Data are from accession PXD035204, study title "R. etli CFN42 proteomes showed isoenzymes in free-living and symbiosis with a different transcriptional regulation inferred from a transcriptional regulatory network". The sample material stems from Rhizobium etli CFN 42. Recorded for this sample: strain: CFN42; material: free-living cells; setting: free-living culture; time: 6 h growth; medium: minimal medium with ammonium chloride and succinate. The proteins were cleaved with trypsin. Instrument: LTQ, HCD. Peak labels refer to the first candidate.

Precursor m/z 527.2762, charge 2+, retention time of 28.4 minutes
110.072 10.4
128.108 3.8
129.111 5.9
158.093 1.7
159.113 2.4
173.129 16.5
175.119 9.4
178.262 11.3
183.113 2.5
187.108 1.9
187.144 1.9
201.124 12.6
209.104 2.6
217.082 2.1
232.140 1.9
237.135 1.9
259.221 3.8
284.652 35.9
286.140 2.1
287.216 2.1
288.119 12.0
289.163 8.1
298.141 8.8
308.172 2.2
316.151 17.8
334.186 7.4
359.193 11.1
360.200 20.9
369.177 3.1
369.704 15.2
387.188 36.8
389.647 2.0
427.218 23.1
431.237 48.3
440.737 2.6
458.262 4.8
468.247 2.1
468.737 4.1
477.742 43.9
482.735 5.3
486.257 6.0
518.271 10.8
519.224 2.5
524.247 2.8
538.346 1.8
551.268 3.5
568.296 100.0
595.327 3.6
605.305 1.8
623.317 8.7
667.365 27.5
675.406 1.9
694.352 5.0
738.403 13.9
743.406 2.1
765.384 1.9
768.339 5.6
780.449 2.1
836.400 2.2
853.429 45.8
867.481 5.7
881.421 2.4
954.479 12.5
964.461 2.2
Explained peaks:
175.119  y1 +R
232.140  y2 +G
289.163  y3 +G
360.200  y4 +A
431.237  y5 +A
568.296  y6 +H
284.652  y6^2
667.365  y7 +V
334.186  y7^2
738.403  y8 +A
369.704  y8^2
853.429  y9 +N[Deamidated]
427.218  y9^2
954.479  y10 +T
477.742  y10^2
201.124  b2 +VT
316.151  b3 +N[Deamidated]
387.188  b4 +A
486.257  b5 +V
623.317  b6 +H
694.352  b7 +A
765.384  b8 +A
158.093  y1-NH3
551.268  y6-NH3
836.400  y9-NH3
468.737  y10-H2O^2
183.113  b2-H2O
298.141  b3-H2O
369.177  b4-H2O
468.247  b5-H2O
605.305  b6-H2O
173.129  a2
359.193  a4
458.262  a5
518.271  p-H2O^2
209.104  internal-HA
217.082  internal-TN[Deamidated]
237.135  internal-VH
286.140  internal-N[Deamidated]AV
288.119  internal-TN[Deamidated]A
308.172  internal-AVH
110.072  Imm-H
Match: VTN[Deamidated]AVHAAGGR - 99%
Modified residues: deamidation on N3
Molecular formula: C43H72N16O15
Calculated mass: 1052.5363 Da
Mass error: +1.5 ppm
Intensity explained: 89%
Backbone bonds with an ion: 10 of 10
Protein: Glycerol trinitrate reductase protein (nerA, Q2K5Z0)
Residues: 112-122